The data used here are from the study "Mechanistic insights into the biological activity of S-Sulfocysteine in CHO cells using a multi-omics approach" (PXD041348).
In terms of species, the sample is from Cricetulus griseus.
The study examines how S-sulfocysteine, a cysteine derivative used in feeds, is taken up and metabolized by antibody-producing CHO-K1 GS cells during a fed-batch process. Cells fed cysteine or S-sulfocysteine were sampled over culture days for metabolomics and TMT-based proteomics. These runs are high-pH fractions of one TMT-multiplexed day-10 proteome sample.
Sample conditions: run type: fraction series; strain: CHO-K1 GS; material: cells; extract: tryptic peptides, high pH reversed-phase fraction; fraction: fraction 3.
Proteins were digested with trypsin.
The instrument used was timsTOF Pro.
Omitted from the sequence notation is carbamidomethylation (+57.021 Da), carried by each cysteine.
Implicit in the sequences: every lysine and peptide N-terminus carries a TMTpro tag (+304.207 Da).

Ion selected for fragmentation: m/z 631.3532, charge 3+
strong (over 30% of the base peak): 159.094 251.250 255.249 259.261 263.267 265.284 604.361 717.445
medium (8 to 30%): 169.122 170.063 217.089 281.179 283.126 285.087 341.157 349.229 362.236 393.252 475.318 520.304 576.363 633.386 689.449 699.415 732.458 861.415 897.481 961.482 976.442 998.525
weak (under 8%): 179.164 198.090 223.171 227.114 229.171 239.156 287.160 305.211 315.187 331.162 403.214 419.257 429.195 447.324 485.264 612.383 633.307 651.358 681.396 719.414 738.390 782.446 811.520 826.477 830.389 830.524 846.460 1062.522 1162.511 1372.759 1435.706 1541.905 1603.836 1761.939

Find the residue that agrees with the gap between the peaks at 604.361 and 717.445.
Gap: 113.084 | Match: leucine or isoleucine (L/I) | Residue mass: 113.084

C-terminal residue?
Leucine or isoleucine (L/I).

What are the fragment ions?
612.38 → y5
699.42 → y6
961.48 → y8
1062.52 → y9
362.24 → b1
475.32 → b2
604.36 → b3
717.45 → b4
830.52 → b5
681.40 → y6-H2O
782.45 → y7-CH4SO
897.48 → y8-CH4SO
998.53 → y9-CH4SO
447.32 → a2
576.36 → a3
689.45 → a4

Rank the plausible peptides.
GLEILTDM(+15.99)SRPVQL - firm